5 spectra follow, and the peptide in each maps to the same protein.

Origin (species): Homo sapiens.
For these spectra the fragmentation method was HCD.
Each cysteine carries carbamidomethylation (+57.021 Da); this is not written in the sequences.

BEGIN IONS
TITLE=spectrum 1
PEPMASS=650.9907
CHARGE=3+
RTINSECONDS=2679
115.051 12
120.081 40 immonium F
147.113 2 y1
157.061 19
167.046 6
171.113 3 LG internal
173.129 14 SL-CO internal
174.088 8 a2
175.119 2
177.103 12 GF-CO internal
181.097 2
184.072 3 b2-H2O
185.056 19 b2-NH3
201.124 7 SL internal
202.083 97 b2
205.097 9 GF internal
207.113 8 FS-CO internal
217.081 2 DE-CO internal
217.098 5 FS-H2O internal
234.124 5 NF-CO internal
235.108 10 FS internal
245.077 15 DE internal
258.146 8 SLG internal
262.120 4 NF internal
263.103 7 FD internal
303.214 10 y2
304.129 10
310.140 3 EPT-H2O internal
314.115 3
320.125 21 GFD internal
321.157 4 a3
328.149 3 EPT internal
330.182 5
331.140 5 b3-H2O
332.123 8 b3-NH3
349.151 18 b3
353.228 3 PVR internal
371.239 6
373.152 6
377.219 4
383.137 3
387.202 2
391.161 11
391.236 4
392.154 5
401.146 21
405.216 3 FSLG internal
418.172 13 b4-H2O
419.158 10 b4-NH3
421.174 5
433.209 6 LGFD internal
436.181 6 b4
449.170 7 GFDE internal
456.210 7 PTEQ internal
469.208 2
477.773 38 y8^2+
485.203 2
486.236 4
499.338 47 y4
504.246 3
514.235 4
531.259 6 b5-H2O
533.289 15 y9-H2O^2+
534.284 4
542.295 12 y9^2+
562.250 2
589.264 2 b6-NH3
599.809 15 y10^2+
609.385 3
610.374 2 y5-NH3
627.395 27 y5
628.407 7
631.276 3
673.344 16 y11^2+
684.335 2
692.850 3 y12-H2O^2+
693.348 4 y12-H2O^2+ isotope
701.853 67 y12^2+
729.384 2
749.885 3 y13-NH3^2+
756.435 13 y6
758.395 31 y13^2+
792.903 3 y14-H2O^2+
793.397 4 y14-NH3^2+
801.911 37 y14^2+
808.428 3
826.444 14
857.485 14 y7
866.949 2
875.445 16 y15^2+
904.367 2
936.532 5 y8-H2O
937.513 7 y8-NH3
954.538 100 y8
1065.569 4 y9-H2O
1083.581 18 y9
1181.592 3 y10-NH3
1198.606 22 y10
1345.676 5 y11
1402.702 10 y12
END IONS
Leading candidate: SNFSLGFDEPTEQPVRK - very strong, 99%

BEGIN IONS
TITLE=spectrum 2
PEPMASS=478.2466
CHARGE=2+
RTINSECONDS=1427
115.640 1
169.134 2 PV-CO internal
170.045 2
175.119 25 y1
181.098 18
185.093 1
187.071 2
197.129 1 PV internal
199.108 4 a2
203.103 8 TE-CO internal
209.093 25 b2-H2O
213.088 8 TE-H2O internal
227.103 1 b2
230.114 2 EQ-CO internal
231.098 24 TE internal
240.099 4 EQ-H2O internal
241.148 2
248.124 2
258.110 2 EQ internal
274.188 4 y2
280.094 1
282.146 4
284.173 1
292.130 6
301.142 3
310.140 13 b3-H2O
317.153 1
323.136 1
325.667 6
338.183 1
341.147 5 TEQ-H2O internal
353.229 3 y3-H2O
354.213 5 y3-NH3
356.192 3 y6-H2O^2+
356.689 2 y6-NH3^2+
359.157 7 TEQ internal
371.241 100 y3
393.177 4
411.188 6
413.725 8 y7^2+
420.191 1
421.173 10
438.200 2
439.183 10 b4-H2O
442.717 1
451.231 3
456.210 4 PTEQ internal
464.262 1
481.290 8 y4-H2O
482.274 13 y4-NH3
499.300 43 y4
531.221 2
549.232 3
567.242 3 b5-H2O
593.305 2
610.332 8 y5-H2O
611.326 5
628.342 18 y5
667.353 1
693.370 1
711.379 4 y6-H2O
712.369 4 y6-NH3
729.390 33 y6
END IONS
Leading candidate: EPTEQPVR - very strong, 99%

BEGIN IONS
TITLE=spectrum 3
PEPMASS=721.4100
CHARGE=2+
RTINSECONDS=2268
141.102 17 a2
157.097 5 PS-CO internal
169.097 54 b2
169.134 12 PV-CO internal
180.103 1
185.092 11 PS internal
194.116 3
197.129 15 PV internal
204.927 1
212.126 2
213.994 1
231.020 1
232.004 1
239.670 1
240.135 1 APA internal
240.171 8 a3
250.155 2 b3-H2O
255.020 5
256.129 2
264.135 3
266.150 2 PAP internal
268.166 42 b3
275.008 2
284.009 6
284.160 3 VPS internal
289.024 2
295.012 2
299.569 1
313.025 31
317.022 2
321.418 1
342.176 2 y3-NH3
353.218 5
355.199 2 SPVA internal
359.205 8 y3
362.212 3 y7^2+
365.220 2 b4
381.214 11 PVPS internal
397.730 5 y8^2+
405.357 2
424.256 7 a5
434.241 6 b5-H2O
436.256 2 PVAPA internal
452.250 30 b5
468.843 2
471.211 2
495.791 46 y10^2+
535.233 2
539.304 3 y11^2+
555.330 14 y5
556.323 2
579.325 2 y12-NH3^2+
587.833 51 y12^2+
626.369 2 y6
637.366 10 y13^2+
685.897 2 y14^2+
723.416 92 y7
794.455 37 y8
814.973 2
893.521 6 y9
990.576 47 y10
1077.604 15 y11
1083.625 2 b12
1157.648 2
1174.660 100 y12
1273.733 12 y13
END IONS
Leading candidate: APVPSPVAPAPVPSR - very strong, 99%

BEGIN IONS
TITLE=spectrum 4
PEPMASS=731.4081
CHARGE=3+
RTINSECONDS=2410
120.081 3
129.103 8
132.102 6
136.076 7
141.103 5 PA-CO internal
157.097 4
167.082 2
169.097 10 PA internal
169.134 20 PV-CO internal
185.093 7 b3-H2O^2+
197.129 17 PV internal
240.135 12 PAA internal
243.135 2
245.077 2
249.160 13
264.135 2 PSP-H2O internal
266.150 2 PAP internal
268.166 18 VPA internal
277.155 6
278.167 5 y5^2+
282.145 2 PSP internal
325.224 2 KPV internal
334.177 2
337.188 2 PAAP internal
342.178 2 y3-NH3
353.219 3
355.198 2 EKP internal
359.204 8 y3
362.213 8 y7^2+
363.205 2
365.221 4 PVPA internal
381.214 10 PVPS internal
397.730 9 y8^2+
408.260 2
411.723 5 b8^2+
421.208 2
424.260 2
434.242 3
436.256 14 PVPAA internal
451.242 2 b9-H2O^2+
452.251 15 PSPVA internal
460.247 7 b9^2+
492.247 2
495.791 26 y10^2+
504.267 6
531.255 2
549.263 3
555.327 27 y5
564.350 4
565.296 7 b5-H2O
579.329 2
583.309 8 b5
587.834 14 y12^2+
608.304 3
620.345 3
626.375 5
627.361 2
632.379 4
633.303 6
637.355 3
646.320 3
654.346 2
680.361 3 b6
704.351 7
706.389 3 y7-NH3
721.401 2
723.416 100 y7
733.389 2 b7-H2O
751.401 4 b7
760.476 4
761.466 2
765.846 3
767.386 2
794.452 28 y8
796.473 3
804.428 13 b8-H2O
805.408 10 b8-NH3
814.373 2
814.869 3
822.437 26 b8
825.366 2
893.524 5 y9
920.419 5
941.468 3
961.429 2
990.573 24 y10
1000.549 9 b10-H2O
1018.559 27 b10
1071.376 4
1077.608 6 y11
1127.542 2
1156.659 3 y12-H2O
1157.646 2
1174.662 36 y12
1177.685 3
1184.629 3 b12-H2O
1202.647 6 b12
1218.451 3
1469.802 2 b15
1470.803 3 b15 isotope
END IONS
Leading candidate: EEKPVPAAPVPSPVAPAPVPSR - very strong, 99%

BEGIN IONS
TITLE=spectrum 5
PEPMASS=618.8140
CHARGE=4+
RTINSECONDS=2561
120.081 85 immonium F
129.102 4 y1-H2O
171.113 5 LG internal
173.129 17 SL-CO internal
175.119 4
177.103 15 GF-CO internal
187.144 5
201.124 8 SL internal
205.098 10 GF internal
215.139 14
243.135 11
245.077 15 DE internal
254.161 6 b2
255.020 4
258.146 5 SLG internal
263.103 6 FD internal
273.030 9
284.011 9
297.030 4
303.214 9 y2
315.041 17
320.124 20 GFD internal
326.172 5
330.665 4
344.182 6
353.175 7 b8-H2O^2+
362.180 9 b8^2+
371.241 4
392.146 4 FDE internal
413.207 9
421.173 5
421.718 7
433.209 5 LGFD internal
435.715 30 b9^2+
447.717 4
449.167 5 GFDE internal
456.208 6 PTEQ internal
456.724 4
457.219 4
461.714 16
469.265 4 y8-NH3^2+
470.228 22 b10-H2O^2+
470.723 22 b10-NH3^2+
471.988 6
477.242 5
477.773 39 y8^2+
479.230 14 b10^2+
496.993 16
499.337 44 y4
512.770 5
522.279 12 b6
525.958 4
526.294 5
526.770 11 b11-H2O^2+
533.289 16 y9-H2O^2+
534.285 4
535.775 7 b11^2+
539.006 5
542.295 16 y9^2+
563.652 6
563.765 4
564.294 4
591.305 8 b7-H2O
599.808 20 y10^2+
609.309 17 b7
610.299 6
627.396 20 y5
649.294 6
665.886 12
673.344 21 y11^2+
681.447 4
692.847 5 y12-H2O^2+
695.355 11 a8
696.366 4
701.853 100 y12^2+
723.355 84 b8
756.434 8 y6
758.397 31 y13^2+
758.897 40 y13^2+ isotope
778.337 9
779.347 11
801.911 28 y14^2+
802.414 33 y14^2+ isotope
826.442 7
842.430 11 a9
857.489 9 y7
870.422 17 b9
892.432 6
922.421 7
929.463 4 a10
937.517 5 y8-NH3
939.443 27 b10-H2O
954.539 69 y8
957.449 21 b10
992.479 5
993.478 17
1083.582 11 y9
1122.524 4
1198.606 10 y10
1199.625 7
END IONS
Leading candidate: RPPGGGSNFSLGFDEPTEQPVRK - very strong, 99%

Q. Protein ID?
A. Jupiter microtubule associated homolog 1 (JPT1, Q9UK76).

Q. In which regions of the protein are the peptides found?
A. RPPGGGSNFSLGFDEPTEQPVRK (22-44), SNFSLGFDEPTEQPVRK (28-44), EPTEQPVR (36-43), EEKPVPAAPVPSPVAPAPVPSR (120-141), APVPSPVAPAPVPSR (127-141).

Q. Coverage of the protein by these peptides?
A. They cover 29% of the protein, 45 of its 154 residues.